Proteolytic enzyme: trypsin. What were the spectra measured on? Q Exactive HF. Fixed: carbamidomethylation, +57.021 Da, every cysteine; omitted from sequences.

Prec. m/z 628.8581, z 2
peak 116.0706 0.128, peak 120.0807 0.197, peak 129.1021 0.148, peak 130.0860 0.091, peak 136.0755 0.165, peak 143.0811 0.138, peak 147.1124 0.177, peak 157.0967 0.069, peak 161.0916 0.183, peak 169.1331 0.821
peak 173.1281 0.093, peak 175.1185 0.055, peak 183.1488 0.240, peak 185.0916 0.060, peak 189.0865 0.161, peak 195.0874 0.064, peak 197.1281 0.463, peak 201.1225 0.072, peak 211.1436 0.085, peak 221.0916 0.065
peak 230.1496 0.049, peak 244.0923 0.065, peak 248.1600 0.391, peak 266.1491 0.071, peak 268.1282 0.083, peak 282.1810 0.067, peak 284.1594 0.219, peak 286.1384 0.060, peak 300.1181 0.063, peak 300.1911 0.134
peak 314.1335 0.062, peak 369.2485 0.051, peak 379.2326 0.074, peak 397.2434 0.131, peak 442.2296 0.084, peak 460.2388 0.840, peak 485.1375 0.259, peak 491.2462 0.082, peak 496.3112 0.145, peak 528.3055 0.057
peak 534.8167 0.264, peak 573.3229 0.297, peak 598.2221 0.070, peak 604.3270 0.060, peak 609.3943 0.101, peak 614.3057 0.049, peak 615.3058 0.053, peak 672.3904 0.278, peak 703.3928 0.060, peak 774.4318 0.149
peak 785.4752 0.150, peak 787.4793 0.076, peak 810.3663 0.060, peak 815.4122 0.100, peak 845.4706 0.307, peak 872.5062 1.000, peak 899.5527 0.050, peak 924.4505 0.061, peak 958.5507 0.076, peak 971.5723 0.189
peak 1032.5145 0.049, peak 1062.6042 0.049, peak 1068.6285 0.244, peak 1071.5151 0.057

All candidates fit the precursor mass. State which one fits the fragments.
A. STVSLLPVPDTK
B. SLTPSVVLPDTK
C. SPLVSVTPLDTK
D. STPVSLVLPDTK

(D)
Series b and y, matched ions: 6 for A, 6 for B, 5 for C and 12 for D.

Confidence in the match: confident
Interpreted peaks: 129.1021 y1-H2O+; 130.0860 y1-NH3+; 147.1124 y1+; 161.0916 a2+; 169.1331 internal PV-CO; 173.1281 internal SL-CO; 183.1488 internal LP-CO; 189.0865 b2+; 197.1281 internal PV; 201.1225 internal SL; 211.1436 internal LP; 230.1496 y2-H2O+; 248.1600 y2+; 266.1491 internal PVS-H2O; 268.1282 b3-H2O+; 282.1810 internal VSL-H2O; 284.1594 internal PVS; 286.1384 b3+; 300.1911 internal VSL; 314.1335 internal PDT; 397.2434 internal PVSL; 442.2296 y4-H2O+; 460.2388 y4+; 496.3112 internal PVSLV; 534.8167 y10++; 573.3229 y5+; 609.3943 internal PVSLVL; 672.3904 y6+; 785.4752 y7+; 872.5062 y8+; 971.5723 y9+; 1068.6285 y10+